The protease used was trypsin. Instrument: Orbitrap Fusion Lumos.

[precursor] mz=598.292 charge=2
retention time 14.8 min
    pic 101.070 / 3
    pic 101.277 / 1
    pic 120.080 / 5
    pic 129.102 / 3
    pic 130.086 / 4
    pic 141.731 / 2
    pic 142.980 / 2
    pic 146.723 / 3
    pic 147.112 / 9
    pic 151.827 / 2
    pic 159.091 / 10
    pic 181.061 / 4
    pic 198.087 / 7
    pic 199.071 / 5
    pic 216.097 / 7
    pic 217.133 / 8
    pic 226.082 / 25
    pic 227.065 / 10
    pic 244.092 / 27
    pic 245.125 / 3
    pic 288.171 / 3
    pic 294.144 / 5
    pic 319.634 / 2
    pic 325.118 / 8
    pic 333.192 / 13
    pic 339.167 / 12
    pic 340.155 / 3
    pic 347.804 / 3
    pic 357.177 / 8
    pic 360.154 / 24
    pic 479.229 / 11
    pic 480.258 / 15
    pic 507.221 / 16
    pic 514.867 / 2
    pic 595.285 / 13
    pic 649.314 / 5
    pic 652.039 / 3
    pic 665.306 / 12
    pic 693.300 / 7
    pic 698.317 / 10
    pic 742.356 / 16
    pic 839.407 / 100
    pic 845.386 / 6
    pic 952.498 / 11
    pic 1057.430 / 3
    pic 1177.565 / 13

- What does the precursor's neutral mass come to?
  That works out to 1194.569 Da: (m/z − 1.00728) × 2.

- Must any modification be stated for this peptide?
  None.

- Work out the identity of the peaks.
  147.112 y1 | 333.192 y2 | 480.258 y3 | 595.285 y4 | 742.356 y5 | 839.407 y6 | 952.498 y7 | 244.092 b2 | 357.177 b3 | 129.102 y1-H2O | 130.086 y1-NH3 | 226.082 b2-H2O | 227.065 b2-NH3 | 339.167 b3-H2O | 698.317 b6-H2O | 845.386 b7-H2O | 101.070 a1 | 216.097 a2 | 360.154 internal PFD | 507.221 internal PFDF | 693.300 internal PFDFW | 120.080 immonium F | 159.091 immonium W

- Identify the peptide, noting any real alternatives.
  #1 QDIPFDFWK (firm)

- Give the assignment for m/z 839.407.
  The peak at m/z 839.407 is y6: the last 6 residues (PFDFWK), charge 1+.

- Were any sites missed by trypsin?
  Count: 0.

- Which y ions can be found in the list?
  y1, y2, y3, y4, y5, y6 and y7.